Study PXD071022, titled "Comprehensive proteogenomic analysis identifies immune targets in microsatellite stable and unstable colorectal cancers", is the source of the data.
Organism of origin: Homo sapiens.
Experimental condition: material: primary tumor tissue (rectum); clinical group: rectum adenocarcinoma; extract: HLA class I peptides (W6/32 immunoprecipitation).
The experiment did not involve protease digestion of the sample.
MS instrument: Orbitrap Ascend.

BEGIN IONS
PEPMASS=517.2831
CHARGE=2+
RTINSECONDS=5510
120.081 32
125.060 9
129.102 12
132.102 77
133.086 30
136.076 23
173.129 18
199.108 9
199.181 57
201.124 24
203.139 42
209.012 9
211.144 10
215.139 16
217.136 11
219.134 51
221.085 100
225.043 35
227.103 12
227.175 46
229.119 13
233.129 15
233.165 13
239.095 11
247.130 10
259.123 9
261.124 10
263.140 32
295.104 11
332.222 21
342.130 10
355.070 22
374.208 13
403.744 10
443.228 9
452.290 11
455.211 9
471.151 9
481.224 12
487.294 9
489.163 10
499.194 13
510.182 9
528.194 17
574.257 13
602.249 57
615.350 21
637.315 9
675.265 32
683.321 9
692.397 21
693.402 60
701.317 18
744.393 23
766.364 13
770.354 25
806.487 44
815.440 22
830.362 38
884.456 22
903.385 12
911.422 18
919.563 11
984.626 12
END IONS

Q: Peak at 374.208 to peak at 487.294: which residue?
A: That is a gap of 113.086, so it matches leucine or isoleucine (L/I) (residue mass 113.084).

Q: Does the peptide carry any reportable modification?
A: No, none to report.

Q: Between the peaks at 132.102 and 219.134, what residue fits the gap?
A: Measured gap 87.032 versus residue mass 87.032: a match to serine (S).

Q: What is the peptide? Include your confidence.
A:
* YPLIQEASL | almost certain

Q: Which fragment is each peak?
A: y1 (132.102), immonium Y (136.076), y2-H2O (201.124), y2 (219.134), a2 (233.129), b2 (261.124), b3 (374.208), internal PLIQ (452.290), b4 (487.294), b5 (615.350), b6 (744.393), b8-H2O (884.456)
Probably co-isolated: M[+15.9949]PEDLVEAL (2+, m/z 516.75): y2 (203.139), b4 (489.163), b5 (602.249), b6 (701.317), b7 (830.362)